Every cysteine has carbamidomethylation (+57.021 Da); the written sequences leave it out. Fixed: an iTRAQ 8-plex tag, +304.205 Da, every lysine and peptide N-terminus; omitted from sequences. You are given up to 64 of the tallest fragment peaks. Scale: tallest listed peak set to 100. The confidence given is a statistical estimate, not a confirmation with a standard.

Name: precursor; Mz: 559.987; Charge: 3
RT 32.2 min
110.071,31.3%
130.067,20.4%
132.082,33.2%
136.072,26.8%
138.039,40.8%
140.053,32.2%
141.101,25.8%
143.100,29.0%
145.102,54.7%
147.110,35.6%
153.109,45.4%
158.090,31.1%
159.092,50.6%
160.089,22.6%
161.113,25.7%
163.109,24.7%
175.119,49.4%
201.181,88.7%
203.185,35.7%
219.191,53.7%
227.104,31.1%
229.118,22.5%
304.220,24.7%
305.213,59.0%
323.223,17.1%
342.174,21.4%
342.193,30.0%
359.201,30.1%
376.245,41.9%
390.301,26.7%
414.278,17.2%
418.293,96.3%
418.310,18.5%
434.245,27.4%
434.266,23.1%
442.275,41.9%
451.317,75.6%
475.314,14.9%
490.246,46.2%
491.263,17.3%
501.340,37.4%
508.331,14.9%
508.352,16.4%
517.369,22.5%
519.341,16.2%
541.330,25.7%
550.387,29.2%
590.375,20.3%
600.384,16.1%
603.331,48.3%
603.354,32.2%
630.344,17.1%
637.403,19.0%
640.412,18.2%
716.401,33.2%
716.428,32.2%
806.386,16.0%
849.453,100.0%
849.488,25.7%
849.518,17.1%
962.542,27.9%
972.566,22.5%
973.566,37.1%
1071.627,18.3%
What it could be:
  ITAGSDILLMPSR [99%]
Modifications: only the fixed ones
Calculated mass: 1676.9438 Da
Matched intensity: 32%
Bond coverage: 9 of 12
Protein match: starch synthase (Ahy_B10g105501, A0A444X849)
Residues: 647-659
Species: Arachis hypogaea
Precursor neutral mass: 1676.939 Da
Ion assignments:
y1-NH3 158.090
y1 175.119
intact tag 305.213
y3-NH3 342.174
y3 359.201
a1 390.301
b1 418.293
y4 490.246
b2-H2O 501.340
b2 519.341
b3 590.375
y5 603.331
y6 716.401
b5-H2O 716.428
b6 849.453
b7 962.542

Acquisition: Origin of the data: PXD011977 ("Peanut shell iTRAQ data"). The material is from Arachis hypogaea. Sample conditions: run type: fraction series; material: shell; extract: high-pH reversed-phase peptide fraction; itraq channels: mixed treatment conditions. Protease used: trypsin. For these measurements the instrument was TripleTOF 5600.